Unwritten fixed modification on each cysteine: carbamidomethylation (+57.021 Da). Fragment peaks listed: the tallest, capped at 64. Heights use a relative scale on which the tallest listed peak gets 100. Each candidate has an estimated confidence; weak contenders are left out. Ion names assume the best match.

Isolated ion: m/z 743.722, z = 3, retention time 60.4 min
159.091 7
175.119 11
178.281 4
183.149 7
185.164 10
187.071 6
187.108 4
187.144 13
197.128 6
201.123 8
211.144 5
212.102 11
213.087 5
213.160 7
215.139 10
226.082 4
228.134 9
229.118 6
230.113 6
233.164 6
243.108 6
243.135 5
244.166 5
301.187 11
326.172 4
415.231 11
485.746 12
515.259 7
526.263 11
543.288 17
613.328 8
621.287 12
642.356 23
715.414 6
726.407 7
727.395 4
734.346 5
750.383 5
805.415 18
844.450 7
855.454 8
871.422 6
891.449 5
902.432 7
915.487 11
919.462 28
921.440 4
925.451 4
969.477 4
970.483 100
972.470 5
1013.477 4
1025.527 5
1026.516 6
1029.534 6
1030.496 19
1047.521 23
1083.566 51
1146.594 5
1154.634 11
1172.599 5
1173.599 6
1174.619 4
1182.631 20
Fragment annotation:
ion	m/z
a2	185.164
int(DL-28)	201.123
b2	213.160
int(EL-28)	215.139
int(VQ)	228.134
int(DL)	229.118
int(QN)	243.108
int(EL)	243.135
y2	244.166
y3	301.187
y4	415.231
b8^2	485.746
y5-17	526.263
y5	543.288
b5	613.328
y6	642.356
b6	726.407
y7	805.415
b7	855.454
y8-17	902.432
y8	919.462
b8	970.483
y9-17	1030.496
y9	1047.521
b9	1083.566
y10	1146.594
a10	1154.634
b10	1182.631
Best hit: VLRDELEDLVQNYVQNGPK
Estimated confidence: 0.99
Share of listed intensity explained: 67%; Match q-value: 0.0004; Neutral mass: 2228.144 Da; Stretches of unproven order: V1-L2, R3-E5, P18-K19

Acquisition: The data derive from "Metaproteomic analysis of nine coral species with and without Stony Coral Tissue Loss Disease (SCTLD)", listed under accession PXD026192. Conditions of this sample: organism: Meandrina meandrites; material: coral nubbin (tissue with skeleton). Peptides were produced with trypsin as the protease. Instrument of acquisition: Orbitrap Fusion Lumos.